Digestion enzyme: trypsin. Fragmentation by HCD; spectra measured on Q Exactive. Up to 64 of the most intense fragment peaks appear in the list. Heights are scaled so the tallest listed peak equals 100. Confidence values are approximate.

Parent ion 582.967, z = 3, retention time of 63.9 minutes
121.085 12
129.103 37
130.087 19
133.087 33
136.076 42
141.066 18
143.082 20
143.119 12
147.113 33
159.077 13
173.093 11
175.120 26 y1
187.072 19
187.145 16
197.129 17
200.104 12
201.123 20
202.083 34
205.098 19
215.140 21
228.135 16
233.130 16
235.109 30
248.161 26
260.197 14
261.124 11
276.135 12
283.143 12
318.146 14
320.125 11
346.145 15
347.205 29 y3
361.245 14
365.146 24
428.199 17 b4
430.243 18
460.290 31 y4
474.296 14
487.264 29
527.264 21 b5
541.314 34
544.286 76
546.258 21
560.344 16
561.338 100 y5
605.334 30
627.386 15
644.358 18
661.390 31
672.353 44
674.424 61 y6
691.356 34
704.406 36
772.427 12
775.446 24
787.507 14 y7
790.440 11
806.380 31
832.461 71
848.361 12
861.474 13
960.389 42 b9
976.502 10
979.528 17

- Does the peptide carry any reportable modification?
  Yes, this peptide has carbamidomethylation on C1 and carbamidomethylation on C7.

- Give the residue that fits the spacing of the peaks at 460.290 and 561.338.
  They sit 101.048 apart, and that matches threonine (T) (residue mass 101.048).

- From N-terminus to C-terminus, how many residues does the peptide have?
  Its length is 16 residues.

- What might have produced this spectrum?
  C[Carbamidomethyl]PGIVSC[Carbamidomethyl]ADIITLATR (99%)

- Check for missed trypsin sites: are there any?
  None were missed.

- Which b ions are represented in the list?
  b4, b5 and b9.

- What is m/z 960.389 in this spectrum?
  Ion: b9. m/z: 960.389. Corresponds to the first 9 residues (CPGIVSCAD), charge 1+.